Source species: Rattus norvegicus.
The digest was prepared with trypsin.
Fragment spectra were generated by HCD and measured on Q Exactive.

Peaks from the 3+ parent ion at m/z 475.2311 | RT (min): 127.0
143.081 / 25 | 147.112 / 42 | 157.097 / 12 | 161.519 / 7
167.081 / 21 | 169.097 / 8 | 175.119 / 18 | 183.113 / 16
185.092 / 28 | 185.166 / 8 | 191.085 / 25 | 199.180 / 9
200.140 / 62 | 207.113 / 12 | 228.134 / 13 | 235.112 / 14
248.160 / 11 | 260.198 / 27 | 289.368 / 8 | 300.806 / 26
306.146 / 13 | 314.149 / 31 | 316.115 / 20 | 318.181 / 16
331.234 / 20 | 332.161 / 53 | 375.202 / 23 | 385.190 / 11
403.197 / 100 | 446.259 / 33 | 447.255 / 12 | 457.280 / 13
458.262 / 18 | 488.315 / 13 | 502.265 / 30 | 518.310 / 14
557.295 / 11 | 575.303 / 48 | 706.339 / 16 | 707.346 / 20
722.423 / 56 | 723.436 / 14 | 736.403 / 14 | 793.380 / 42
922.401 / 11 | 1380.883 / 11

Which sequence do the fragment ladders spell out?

For the precursor at m/z 475.2311 in charge state 3+, the neutral mass is 1422.671 Da.

The y series goes from the C-terminus, and its starting value is water plus a proton (19.018):
y1 147.112: +128.094 = K
y2 260.198: +113.086 = L/I
y3 331.234: +71.036 = A
y4 446.259: +115.025 = D
y5 575.303: +129.044 = E
y6 706.339: +131.036 = M
y7 793.380: +87.041 = S
End of the y ladder to MH+: 630.30 = residues not identified by this step

b ions, from the N-terminus, starting at a proton (1.007):
b2 185.092: +184.085 = a gap, perhaps P + S
b3 332.161: +147.069 = F
b4 403.197: +71.036 = A
b5 502.265: +99.068 = V

b 502.265 plus y 793.380 differs from the neutral mass plus two protons by 129.04 = E

Combined: [gap 184.085]FAVESMEDALK. These steps give only the mass of each gap. Any L could be I.

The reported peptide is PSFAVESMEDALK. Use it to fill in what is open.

- PS: calculated 184.085, observed 184.085
Its calculated mass is 1422.670 Da, and the precursor gives 1422.671.

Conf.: 99%
Annotated peaks:
b4	403.197
b3	332.161
y5	575.303
y7	793.380
y1	147.112
y4	446.259
b3-H2O	314.149
b5	502.265
b2	185.092
y2	260.198
a4	375.202
b2-H2O	167.081
EDA internal	316.115
y3	331.234
y6	706.339
FAV internal	318.181
SFA internal	306.146
a2	157.097
b4-H2O	385.190
y5-H2O	557.295
y8	922.401